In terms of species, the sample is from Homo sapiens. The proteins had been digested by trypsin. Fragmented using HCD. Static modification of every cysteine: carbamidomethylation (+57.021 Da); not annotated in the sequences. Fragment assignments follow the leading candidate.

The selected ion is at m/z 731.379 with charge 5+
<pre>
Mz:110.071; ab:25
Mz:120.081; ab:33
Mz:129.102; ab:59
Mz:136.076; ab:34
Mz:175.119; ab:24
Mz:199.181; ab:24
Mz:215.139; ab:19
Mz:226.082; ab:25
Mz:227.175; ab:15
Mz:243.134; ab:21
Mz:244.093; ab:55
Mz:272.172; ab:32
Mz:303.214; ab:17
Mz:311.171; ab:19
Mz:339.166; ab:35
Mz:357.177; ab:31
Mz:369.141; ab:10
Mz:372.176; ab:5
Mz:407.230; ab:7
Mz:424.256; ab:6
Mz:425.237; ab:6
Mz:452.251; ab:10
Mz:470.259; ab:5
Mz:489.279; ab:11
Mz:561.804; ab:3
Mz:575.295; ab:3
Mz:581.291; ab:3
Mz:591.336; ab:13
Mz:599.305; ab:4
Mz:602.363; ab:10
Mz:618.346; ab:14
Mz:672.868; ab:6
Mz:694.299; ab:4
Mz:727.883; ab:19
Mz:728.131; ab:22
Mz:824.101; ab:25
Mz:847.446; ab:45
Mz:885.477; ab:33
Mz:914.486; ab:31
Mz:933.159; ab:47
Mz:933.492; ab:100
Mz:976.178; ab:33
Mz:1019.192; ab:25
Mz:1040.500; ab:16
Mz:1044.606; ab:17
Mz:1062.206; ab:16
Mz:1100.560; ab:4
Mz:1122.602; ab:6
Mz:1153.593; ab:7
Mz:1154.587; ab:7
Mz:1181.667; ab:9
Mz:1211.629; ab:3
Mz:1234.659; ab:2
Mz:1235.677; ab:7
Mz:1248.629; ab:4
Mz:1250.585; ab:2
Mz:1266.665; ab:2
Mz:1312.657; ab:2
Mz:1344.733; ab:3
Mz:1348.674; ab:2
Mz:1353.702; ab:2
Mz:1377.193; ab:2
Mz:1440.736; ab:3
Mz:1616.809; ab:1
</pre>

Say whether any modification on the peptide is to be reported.
No reportable modification.

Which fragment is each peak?
175.119 -> y1 +R | 303.214 -> y2 +K | 489.279 -> y4 +GE | 602.363 -> y5 +L | 1044.606 -> y9 | 1181.667 -> y10 +H | 591.336 -> y10++ | 1344.733 -> y11 +Y | 672.868 -> y11++ | 1100.560 -> y18++ | 847.446 -> y21+++ +ALR | 933.159 -> y24+++ +GSI | 244.093 -> b2 +EN | 357.177 -> b3 +L | 470.259 -> b4 +L | 599.305 -> b5 +E | 226.082 -> b2-H2O | 339.166 -> b3-H2O | 452.251 -> b4-H2O | 581.291 -> b5-H2O | 199.181 -> internal LL-CO | 215.139 -> internal LE-CO | 227.175 -> internal LL | 243.134 -> internal LE | 372.176 -> internal LEE | 110.071 -> Imm-H | 136.076 -> Imm-Y | 933.492 -> y24+++ isotope

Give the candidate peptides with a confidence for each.
ENLLEEQGSIALRQEQIDNQYHSLLELGEKR
Confidence: 99%
Other possibilities: none in contention

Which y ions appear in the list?
y1, y2, y4, y5, y9, y10, y11, y18, y21 and y24.

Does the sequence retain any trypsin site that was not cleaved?
Missed sites: 2, after R13 and K30.